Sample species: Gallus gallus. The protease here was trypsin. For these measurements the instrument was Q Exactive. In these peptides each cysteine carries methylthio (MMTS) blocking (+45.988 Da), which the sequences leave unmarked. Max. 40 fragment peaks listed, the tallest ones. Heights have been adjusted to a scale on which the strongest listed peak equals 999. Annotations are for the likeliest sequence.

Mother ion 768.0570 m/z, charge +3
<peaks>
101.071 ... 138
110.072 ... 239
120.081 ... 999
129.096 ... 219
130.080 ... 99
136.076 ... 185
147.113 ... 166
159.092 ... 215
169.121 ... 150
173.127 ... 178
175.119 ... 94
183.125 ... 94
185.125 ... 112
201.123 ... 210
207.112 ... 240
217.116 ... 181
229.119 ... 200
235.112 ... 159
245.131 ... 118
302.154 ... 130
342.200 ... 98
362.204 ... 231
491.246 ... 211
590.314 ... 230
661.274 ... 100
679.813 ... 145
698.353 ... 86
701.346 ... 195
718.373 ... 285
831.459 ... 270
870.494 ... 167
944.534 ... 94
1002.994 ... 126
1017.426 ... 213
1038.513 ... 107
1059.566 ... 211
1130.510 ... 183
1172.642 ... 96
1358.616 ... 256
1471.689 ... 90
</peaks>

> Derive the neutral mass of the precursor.
2301.149 Da, calculated as (m/z − 1.00728) × 3.

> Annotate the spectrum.
147.11: y(1), 362.20: y(3), 491.25: y(4), 590.31: y(5), 718.37: y(6), 831.46: y(7), 944.53: y(8), 1059.57: y(9), 1172.64: y(10), 235.11: b(2), 661.27: b(6), 1017.43: b(9), 1130.51: b(10), 1358.62: b(12), 679.81: b(12)^2+, 1471.69: b(13), 701.35: y(6)-NH3, 207.11: a(2), 201.12: internal LD-CO, 229.12: internal LD, 245.13: internal ML, 342.20: internal LLD, 698.35: internal PQMLLD, 101.07: Imm-Q, 110.07: Imm-H, 120.08: Imm-F

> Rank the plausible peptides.
FSASMHPQMLLDLLQVESQK, probability 99%